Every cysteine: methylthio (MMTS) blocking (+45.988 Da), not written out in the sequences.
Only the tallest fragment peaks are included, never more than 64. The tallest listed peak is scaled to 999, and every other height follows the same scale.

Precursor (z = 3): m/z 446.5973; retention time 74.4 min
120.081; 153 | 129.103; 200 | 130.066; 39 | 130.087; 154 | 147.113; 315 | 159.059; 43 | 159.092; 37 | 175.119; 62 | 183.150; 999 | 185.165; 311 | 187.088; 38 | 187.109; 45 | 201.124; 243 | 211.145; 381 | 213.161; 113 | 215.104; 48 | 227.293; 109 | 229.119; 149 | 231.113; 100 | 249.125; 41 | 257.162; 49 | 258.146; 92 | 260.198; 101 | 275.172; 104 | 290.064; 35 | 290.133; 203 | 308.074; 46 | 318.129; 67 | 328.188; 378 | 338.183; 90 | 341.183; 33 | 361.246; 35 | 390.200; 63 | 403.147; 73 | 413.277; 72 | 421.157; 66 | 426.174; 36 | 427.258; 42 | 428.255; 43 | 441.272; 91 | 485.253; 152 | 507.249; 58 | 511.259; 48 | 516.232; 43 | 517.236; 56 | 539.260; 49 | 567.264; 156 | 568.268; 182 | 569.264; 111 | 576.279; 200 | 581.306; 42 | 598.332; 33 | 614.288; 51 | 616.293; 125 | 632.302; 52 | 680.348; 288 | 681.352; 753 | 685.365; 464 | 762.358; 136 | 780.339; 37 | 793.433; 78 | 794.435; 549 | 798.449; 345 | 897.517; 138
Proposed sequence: IVDIVLSH(ox)QGIK
Assignment confidence: likely
Neutral mass: 1336.770 Da
Annotation:
120.081; 153 "unknown" | 129.103; 200 "y_1-H2O" | 130.066; 39 "unknown" | 130.087; 154 "y_1-NH3" | 147.113; 315 "y_1" | 159.059; 43 "unknown" | 159.092; 37 "unknown" | 175.119; 62 "unknown" | 183.150; 999 "unknown" | 185.165; 311 "a_2" | 187.088; 38 "unknown" | 187.109; 45 "unknown" | 201.124; 243 "unknown" | 211.145; 381 "unknown" | 213.161; 113 "b_2" | 215.104; 48 "unknown" | 227.293; 109 "unknown" | 229.119; 149 "unknown" | 231.113; 100 "unknown" | 249.125; 41 "unknown" | 257.162; 49 "unknown" | 258.146; 92 "unknown" | 260.198; 101 "y_2" | 275.172; 104 "unknown" | 290.064; 35 "unknown" | 290.133; 203 "unknown" | 308.074; 46 "unknown" | 318.129; 67 "unknown" | 328.188; 378 "b_3" | 338.183; 90 "unknown" | 341.183; 33 "unknown" | 361.246; 35 "unknown" | 390.200; 63 "unknown" | 403.147; 73 "unknown" | 413.277; 72 "a_4" | 421.157; 66 "unknown" | 426.174; 36 "internal SH(ox)QG" | 427.258; 42 "internal VDIV" | 428.255; 43 "y_4-NH3" | 441.272; 91 "b_4" | 485.253; 152 "unknown" | 507.249; 58 "unknown" | 511.259; 48 "unknown" | 516.232; 43 "unknown" | 517.236; 56 "unknown" | 539.260; 49 "unknown" | 567.264; 156 "unknown" | 568.268; 182 "unknown" | 569.264; 111 "unknown" | 576.279; 200 "unknown" | 581.306; 42 "y_5-NH3" | 598.332; 33 "y_5" | 614.288; 51 "unknown" | 616.293; 125 "unknown" | 632.302; 52 "unknown" | 680.348; 288 "unknown" | 681.352; 753 "unknown" | 685.365; 464 "y_6" | 762.358; 136 "unknown" | 780.339; 37 "unknown" | 793.433; 78 "unknown" | 794.435; 549 "unknown" | 798.449; 345 "y_7" | 897.517; 138 "y_8"

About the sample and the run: The sample was sourced from Arabidopsis thaliana. Sample conditions: strain: Col-0; material: seedlings, 7-day-old; extract: streptavidin pull-down of biotinylated proteins, on-bead trypsin digest. The enzyme used for digestion was trypsin. Setup: Orbitrap Exploris 480, HCD.